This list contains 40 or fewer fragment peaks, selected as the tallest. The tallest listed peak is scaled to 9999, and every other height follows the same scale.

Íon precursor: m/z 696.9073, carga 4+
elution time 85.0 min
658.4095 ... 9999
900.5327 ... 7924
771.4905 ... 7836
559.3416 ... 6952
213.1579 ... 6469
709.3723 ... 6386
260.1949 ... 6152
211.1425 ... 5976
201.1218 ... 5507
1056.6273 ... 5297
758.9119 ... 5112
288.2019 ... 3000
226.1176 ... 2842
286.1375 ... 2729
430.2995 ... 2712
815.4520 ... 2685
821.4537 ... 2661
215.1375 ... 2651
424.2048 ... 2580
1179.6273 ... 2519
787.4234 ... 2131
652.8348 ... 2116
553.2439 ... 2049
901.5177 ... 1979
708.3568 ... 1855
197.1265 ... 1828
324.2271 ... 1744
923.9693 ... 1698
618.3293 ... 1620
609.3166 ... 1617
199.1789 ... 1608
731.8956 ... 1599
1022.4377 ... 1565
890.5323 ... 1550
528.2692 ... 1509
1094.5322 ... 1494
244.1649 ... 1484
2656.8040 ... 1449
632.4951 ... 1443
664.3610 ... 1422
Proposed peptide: VLPQHVFNQKDPIIVGVEIVEGILK (strong, 90%)
Formula: C130H214N32O35 | Calculated mass: 2783.5949 Da | Bonds covered: 11 of 24 | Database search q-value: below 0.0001 | Protein's organism: Phaeodactylum tricornutum | Observed mass: 2783.600 Da | Residues the ladder does not order: V1-L2, P3-F7, N8-I13, G16-V17, G22-I23, L24-K25
Matched peaks:
- y2, 260.1949
- y4, 430.2995
- y5, 559.3416
- y6, 658.4095
- y7, 771.4905
- y8, 900.5327
- y10, 1056.6273
- b2, 213.1579
- b7, 821.4537
- b13++, 758.9119
- b14++, 815.4520
- internal LP, 211.1425
- internal PQ, 226.1176
- internal GVE, 286.1375
- internal PII, 324.2271

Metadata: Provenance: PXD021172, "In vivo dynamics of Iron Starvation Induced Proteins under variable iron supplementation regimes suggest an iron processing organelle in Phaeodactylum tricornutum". The sample is from Phaeodactylum tricornutum. Sample conditions: material: cells. The proteins were cleaved with trypsin. What were the spectra measured on? Q Exactive Plus.